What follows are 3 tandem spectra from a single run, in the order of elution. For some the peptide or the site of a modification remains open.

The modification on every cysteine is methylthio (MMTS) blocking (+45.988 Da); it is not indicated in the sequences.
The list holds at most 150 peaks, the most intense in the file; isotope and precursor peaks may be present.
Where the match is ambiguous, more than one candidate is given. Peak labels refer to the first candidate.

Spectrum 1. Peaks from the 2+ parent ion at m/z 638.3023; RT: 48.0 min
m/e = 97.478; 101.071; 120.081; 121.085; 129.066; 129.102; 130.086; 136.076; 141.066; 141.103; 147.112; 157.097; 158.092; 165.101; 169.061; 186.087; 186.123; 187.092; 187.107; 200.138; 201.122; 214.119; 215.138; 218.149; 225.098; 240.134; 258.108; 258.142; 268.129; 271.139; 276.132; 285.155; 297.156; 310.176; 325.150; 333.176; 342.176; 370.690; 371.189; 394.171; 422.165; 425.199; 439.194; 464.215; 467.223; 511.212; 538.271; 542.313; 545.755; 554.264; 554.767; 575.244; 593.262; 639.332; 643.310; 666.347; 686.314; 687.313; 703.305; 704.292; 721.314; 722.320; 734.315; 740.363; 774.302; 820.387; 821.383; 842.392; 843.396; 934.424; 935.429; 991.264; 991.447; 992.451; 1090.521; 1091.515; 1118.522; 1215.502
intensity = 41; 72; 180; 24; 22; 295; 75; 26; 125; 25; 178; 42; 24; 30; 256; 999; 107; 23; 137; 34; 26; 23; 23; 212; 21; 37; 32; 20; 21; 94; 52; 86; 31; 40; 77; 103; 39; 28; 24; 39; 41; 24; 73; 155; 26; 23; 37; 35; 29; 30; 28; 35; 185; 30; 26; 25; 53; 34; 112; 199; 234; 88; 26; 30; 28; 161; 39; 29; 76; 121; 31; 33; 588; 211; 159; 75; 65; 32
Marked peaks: y1 (147.112), y2 (218.149), y3 (333.176), y4 (464.215), y5 (593.262), y6 (721.314), y7 (820.387), y8 (934.424), y9 (991.447), y10 (1090.521), b2 (186.087), b3 (285.155), b4 (342.176), y1-H2O (129.102), y1-NH3 (130.086), y2-H2O (200.138), y2-NH3 (201.122), y5-H2O (575.244), y6-H2O (703.305), y6-NH3 (704.292), b2-NH3 (169.061), b3-NH3 (268.129), b4-NH3 (325.150), b5-NH3 (439.194), a2 (158.092), internal VG (157.097), internal NV-CO (186.123), internal NV (214.119), internal QQ[Deamidated] (258.108), internal NVG (271.139), immonium Q (101.071), b2 M+1 (187.092), y6 M+1 (722.320), y7 M+1 (821.383), y8 M+1 (935.429), y9 M+1 (992.451)
Putative peptide: ANVGNVQQ[Deamidated]MDAK
How sure: almost certain
Molecular formula: C51H86N16O20S | Monoisotopic mass: 1274.5925 Da | Explained intensity: 75% | Protein's organism: Saccharomyces cerevisiae | Residues whose order the peaks leave open: A1-N2

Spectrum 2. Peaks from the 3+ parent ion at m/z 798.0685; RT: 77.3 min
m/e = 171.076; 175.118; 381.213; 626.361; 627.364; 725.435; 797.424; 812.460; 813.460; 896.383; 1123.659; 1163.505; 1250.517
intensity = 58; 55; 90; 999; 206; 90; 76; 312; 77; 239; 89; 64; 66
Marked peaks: y1 (175.118), y6 (626.361), y7 (725.435), y8 (812.460), b8 (896.383), b11-H2O (1163.505), internal SVPP (381.213), y6 M+1 (627.364), y8 M+1 (813.460)
Putative peptide: TNVTHNNDPSTSPTISVPPGVTR selected as M+1
How sure: highly likely
Molecular formula: C100H163N31O37 | Monoisotopic mass: 2390.1826 Da | Explained intensity: 88% | Protein's organism: Saccharomyces cerevisiae | Residues whose order the peaks leave open: T1-D8, P9-I15, P18-T22

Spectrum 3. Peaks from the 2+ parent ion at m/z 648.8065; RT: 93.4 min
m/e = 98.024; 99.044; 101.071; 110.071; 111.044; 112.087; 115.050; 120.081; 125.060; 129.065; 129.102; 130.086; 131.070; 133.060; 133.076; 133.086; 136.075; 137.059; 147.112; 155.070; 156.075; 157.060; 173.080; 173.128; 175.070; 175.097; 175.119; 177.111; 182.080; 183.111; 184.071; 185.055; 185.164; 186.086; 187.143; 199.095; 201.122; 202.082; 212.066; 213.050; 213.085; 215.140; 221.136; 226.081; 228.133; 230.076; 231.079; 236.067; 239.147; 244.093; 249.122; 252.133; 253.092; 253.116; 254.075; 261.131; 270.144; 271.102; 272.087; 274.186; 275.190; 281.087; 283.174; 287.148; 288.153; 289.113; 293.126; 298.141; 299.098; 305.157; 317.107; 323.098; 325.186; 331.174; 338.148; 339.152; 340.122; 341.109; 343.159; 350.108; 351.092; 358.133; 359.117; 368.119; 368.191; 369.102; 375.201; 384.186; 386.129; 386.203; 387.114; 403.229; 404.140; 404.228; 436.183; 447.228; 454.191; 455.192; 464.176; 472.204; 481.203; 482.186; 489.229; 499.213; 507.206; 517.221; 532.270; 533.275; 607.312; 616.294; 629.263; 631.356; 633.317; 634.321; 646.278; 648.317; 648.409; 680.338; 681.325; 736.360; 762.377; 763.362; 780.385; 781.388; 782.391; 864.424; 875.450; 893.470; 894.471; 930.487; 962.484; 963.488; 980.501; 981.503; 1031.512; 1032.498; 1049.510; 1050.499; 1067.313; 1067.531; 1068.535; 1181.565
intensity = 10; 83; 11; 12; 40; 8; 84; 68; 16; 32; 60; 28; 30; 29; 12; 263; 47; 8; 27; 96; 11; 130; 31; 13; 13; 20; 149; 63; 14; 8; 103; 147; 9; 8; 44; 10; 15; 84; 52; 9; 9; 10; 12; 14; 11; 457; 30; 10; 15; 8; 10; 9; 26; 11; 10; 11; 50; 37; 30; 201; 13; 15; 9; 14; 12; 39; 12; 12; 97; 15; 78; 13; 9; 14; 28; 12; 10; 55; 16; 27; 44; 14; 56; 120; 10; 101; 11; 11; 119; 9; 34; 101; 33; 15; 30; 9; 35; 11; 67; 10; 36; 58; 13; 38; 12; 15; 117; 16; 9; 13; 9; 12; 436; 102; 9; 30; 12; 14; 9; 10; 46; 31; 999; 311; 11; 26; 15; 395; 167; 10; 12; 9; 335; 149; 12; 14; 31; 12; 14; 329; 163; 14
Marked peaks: y1 (175.119), y2 (274.186), y3 (403.229), y4 (532.270), y5 (633.317), y6 (780.385), y7 (893.470), y8 (980.501), y9 (1067.531), y10 (1181.565), b2 (230.076), b3 (317.107), b4 (404.140), b5 (517.221), y3-NH3 (386.203), y5-NH3 (616.294), y6-H2O (762.377), y6-NH3 (763.362), y8-H2O (962.484), y9-NH3 (1050.499), b2-H2O (212.066), b2-NH3 (213.050), b3-H2O (299.098), b4-H2O (386.129), b4-NH3 (387.114), b5-H2O (499.213), b6-H2O (646.278), a2 (202.082), a3 (289.113), a5 (489.229), internal SS-H2O (157.060), internal SL-CO (173.128), internal SS (175.070), internal SL-H2O (183.111), internal SL (201.122), internal FT (249.122), internal SSL-H2O (270.144), internal SSL (288.153), internal FTEE (507.206), immonium R-NH3 (112.087), immonium F (120.081), b2 M+1 (231.079), y2 M+1 (275.190), y3 M+1 (404.228), y4 M+1 (533.275), y5 M+1 (634.321), y6 M+1 (781.388), y6 M+2 (782.391), y7 M+1 (894.471), y8-H2O M+1 (963.488), y8 M+1 (981.503), y9 M+1 (1068.535)
Putative peptide: N[Deamidated]NSSLFTEEVR
How sure: more likely than not
Next best: NN[Deamidated]SSLFTEEVR - less likely
Protein's organism: Saccharomyces cerevisiae

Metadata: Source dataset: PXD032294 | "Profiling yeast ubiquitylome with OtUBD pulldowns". The sample was sourced from Saccharomyces cerevisiae. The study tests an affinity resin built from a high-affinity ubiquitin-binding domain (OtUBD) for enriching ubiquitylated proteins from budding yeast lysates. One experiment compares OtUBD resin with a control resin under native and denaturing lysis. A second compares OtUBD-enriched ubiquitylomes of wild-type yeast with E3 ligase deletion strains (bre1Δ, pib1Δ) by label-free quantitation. Proteolysis: trypsin. MS used: Q Exactive.